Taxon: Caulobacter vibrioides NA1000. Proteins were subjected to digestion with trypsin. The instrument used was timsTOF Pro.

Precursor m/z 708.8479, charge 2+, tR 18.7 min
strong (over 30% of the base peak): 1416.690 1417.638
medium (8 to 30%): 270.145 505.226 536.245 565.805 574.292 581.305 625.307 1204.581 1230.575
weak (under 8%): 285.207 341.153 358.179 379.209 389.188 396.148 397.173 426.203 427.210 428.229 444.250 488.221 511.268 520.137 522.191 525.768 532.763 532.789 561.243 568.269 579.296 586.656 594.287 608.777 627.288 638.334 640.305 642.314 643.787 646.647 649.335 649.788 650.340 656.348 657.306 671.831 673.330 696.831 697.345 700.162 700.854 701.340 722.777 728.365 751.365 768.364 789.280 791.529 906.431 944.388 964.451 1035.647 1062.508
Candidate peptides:
#1 APTHEIQEGVAAGH (0.99)
Elemental formula: C60H93N19O21
Precursor error: +1.3 ppm
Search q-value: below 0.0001
From protein: Transporter, major facilitator superfamily (CCNA_01159, A0A0H3C7F8)
Location: 438-451
Organism: Caulobacter vibrioides
Fragment ions: prec 1416.690 | y12-H2O 1230.575 | b5 536.245 | b12 1204.581 | b3 270.145 | y7 640.305 | y6 511.268 | b8 906.431 | b6 649.335 | y13 2+ 673.330 | y8 768.364 | b4-H2O 389.188 | b10 1062.508 | b12-NH3 2+ 594.287